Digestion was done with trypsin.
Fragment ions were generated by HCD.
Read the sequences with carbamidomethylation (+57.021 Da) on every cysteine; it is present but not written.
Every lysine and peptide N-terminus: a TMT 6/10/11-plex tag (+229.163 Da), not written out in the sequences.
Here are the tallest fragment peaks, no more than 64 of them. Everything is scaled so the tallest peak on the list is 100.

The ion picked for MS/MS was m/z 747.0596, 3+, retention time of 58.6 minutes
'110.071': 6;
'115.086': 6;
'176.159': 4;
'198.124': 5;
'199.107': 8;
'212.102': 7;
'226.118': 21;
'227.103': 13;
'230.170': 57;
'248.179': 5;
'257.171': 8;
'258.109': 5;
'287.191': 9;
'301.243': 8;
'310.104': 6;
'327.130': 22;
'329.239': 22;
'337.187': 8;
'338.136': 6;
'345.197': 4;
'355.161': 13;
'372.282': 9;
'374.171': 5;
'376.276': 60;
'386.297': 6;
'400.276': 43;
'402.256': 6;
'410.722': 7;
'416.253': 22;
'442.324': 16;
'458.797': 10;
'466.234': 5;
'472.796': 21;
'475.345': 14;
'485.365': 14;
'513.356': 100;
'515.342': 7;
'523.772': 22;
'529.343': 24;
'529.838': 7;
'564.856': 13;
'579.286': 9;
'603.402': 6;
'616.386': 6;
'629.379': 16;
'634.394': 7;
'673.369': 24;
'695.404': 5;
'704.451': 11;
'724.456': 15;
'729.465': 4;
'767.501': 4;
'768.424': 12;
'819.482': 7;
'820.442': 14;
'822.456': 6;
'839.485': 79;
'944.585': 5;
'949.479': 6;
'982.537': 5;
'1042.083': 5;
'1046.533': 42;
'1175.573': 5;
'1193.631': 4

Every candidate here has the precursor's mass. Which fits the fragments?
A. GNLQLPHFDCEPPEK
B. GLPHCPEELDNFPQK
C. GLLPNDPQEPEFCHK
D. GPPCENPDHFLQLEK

Selected: C, GLLPNDPQEPEFCHK. Count of matched b and y ions: 2 for A, 4 for B, 16 for C and 2 for D.

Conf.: very high
Peaks accounted for: 376.28 (y1 +K); 257.17 (y2^2 +H); 673.37 (y3 +C); 337.19 (y3^2); 820.44 (y4 +F); 410.72 (y4^2); 949.48 (y5 +E); 1046.53 (y6 +P); 523.77 (y6^2); 1175.57 (y7 +E); 287.19 (b1 +G); 400.28 (b2 +L); 513.36 (b3 +L); 724.46 (b5 +PN); 839.49 (b6 +D); 1193.63 (b9 +PQE); 466.23 (y5-H2O^2); 579.29 (y7-H2O^2); 822.46 (b6-NH3); 372.28 (a2); 485.37 (a3); 198.12 (int PQ-CO); 199.11 (int EP-CO); 212.10 (int PN); 226.12 (int PQ); 227.10 (int EP); 258.11 (int QE); 327.13 (int PND); 355.16 (int PQE); 374.17 (int PEF); 110.07 (imm H); 230.17 (whole tag)